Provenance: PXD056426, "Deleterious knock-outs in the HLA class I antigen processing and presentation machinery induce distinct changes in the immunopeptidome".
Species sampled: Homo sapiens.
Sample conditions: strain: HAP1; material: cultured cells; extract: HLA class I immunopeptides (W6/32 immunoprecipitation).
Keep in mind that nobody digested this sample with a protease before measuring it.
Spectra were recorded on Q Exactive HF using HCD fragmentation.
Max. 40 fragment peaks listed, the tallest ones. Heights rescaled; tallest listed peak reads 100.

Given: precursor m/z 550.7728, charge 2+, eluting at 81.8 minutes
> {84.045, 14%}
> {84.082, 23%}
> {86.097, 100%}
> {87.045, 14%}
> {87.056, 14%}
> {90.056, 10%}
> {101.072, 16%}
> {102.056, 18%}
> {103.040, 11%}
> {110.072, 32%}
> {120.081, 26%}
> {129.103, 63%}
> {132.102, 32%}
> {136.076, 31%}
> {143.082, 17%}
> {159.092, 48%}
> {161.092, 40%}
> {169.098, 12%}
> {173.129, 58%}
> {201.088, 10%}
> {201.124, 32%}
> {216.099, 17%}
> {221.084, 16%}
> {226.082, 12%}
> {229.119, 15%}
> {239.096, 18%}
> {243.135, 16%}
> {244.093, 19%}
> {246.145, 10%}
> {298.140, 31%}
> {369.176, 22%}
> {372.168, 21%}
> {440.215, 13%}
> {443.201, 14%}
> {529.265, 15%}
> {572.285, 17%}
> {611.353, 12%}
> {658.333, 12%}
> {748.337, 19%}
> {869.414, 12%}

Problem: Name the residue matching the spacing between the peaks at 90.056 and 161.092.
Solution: Gap: 71.036 | Match: alanine (A) | Residue mass: 71.037

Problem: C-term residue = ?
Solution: Alanine (A).

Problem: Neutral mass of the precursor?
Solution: 1099.531 Da, from (m/z − 1.00728) × 2.

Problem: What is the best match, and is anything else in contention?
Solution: SLWGQPAEAAA, high, 99%

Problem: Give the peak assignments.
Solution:
90.056	y(1)
161.092	y(2)
529.265	y(6)
201.124	b(2)
572.285	b(5)
869.414	b(8)
143.082	y(2)-H2O
173.129	a(2)
298.140	internal PAE
369.176	internal PAEA
372.168	internal WGQ
440.215	internal PAEAA
84.045	imm E-H2O
86.097	imm L/I
101.072	imm Q
102.056	imm E
159.092	imm W